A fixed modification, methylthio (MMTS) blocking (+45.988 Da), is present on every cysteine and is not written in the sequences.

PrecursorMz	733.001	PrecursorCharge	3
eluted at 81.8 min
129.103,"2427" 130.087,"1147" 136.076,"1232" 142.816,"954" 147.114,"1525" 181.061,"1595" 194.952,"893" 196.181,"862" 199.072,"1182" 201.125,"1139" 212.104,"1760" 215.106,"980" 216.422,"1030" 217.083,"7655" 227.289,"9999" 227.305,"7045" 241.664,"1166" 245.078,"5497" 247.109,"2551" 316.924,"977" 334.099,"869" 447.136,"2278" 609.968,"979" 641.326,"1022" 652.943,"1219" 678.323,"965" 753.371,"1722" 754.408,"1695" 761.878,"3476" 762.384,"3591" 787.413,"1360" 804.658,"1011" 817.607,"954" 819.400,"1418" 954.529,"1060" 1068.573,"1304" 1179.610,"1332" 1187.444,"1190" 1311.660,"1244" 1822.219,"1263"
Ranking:
1) DESDIDPNDQNSILEHLDK, confident, 99%
Chemical formula: C90H141N25O39 | Matched intensity: 47% | Bonds covered: 10 of 18 | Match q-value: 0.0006 | Residues whose order the peaks leave open: D1-E2, S3-D4, P7-N8, D9-Q10, S12-I13, E15-D18
Identified fragments:
y1-H2O: 129.103
y1-NH3: 130.087
y1: 147.114
a2: 217.083
b2: 245.078
b4: 447.136
y5: 641.326
y13-NH3++: 753.371
y6: 754.408
y13++: 761.878
y13++ M+1: 762.384
y14++: 819.400
y8: 954.529
y9: 1068.573
y10-NH3: 1179.610
y11: 1311.660

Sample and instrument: The sample under study is from Arabidopsis thaliana. Experimental condition: strain: Col-0; material: seedlings, 7-day-old; extract: streptavidin pull-down of biotinylated proteins, on-bead trypsin digest. The peptides come from proteins digested with trypsin. How were the spectra acquired? On Orbitrap Exploris 480, using HCD.